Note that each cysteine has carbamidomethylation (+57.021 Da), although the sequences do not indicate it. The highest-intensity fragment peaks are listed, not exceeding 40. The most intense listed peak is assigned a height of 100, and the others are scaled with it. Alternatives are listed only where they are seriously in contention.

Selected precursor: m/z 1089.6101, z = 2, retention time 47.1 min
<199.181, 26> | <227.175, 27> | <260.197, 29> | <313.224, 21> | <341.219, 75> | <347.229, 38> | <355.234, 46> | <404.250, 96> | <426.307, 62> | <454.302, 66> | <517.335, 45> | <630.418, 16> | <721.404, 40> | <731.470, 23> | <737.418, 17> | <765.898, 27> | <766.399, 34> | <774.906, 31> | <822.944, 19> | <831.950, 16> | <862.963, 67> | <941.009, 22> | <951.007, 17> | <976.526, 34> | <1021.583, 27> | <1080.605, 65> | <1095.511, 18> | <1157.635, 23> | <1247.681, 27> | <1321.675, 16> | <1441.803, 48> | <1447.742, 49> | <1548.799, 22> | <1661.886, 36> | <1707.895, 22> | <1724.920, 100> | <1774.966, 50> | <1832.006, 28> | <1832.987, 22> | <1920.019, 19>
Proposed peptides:
1) ILAGVPADRQPEAETLLGSIK - 0.99
Formula: C96H164N26O31 | Error: +0.0 ppm | Share of listed intensity explained: 91% | Backbone bonds with an ion: 13 of 20 | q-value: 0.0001 | Source protein: Putative thylakoid lumen peptidyl-prolyl cis-trans isomerase sll0408 (sll0408, Q55118) | Observed mass: 2177.206 Da | Order not fixed by the main ion series: P6-D8, R9-Q10, P11-E12, A13-E14, I20-K21
What each peak is:
m/z 260.197: y2
m/z 347.229: y3
m/z 404.250: y4
m/z 517.335: y5
m/z 630.418: y6
m/z 731.470: y7
m/z 1157.635: y11
m/z 1441.803: y13
m/z 721.404: y13++
m/z 1724.920: y16
m/z 862.963: y16++
m/z 941.009: y18++
m/z 976.526: y19++
m/z 227.175: b2
m/z 355.234: b4
m/z 454.302: b5
m/z 737.418: b8
m/z 1021.583: b10
m/z 1247.681: b12
m/z 1447.742: b14
m/z 1548.799: b15
m/z 774.906: b15++
m/z 1661.886: b16
m/z 1774.966: b17
m/z 1832.006: b18
m/z 1707.895: y16-NH3
m/z 765.898: b15-H2O++
m/z 766.399: b15-NH3++
m/z 951.007: b19-H2O++
m/z 199.181: a2
m/z 426.307: a5
m/z 1080.605: precursor-H2O++
m/z 341.219: int. LAGV

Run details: Origin (species): Synechocystis sp. PCC 6803 substr. GT-I. Conditions of this sample: strain: PCC 6803 substrain GT-I; material: cells; medium: BG-11; setting: turbidostat photobioreactor, artificial day-night light regime, 7% CO2. Proteins were cut into peptides with trypsin. Spectra were acquired by HCD fragmentation; the instrument was Q Exactive HF.